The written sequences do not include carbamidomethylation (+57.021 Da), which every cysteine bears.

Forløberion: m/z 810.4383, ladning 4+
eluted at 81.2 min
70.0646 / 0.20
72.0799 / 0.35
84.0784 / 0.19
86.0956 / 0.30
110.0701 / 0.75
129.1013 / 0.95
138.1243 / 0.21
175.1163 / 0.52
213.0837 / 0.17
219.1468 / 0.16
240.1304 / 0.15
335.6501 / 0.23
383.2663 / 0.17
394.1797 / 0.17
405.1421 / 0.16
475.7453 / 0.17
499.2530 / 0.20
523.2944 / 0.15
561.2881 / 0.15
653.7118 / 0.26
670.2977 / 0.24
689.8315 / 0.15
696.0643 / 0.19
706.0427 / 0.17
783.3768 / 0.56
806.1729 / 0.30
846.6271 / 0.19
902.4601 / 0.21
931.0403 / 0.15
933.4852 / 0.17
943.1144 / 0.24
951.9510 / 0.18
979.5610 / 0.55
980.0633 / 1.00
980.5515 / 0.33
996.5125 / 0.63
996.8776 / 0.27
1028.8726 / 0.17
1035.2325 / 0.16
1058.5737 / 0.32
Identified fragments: 175.1163 y1 +R, 931.0403 y17(2+), 979.5610 y18(2+) +P, 696.0643 y19(3+) +K, 394.1797 b4, 670.2977 b6 +FE, 335.6501 b6(2+), 783.3768 b7 +L, 689.8315 b13(2+), 902.4601 b18(2+), 806.1729 p-NH3(4+), 383.2663 internal VAIV, 499.2530 internal PDASK, 70.0646 immonium P, 72.0799 immonium V, 86.0956 immonium L/I, 110.0701 immonium H, 980.0633 y18(2+)+i
Sequence: HNAAFELPDASKPPGTVAIVLKPGYVLYDR
ID confidence: strong, 90%
Mods: none | Elemental formula: C150H232N38O42 | Monoisotopic mass: 3237.7186 Da | Share of listed intensity explained: 53%

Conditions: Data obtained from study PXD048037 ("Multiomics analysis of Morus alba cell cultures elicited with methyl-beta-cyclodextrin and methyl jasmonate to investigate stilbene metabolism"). Species sampled: Morus alba. The proteins were cleaved with trypsin. The measurements used 6550 iFunnel Q-TOF LC/MS as the mass spectrometer and CID for fragmentation.